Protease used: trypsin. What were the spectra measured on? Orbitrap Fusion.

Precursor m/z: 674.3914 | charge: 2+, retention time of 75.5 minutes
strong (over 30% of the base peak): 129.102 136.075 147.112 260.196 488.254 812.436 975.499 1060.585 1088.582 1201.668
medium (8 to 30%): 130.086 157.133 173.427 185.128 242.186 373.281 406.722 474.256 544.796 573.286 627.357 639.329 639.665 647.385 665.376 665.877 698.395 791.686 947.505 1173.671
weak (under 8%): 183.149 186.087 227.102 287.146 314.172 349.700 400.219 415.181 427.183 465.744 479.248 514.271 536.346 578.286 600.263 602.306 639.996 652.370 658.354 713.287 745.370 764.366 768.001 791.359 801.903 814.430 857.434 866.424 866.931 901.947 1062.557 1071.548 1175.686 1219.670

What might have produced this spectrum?
1. RATQGLANYIIK, secure

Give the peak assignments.
147.112 y(1) | 260.196 y(2) | 373.281 y(3) | 536.346 y(4) | 514.271 b(5) | 627.357 b(6) | 698.395 b(7) | 349.700 b(7)^2 | 812.436 b(8) | 406.722 b(8)^2 | 975.499 b(9) | 488.254 b(9)^2 | 1088.582 b(10) | 544.796 b(10)^2 | 1201.668 b(11) | 129.102 y(1)-18 | 130.086 y(1)-17 | 242.186 y(2)-18 | 1173.671 y(11)-18 | 479.248 b(9)-18^2 | 1071.548 b(10)-17 | 947.505 a(9) | 1060.585 a(10) | 665.877 p-17^2 | 157.133 int. LA-28 | 185.128 int. LA | 186.087 int. QG | 400.219 int. TQGL | 136.075 imm. Y

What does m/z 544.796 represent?
The ion b(10)^2 accounts for m/z 544.796: the first 10 residues (RATQGLANYI), charge 2+.

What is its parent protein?
Phosphoglucomutase (ABID13_002388, A0A3E2VC02, Enterocloster citroniae), residues 68 to 79; the same sequence is also encoded elsewhere (other genes: 2).

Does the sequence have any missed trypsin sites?
1, namely after R1.

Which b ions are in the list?
b5, b6, b7, b8, b9, b10 and b11.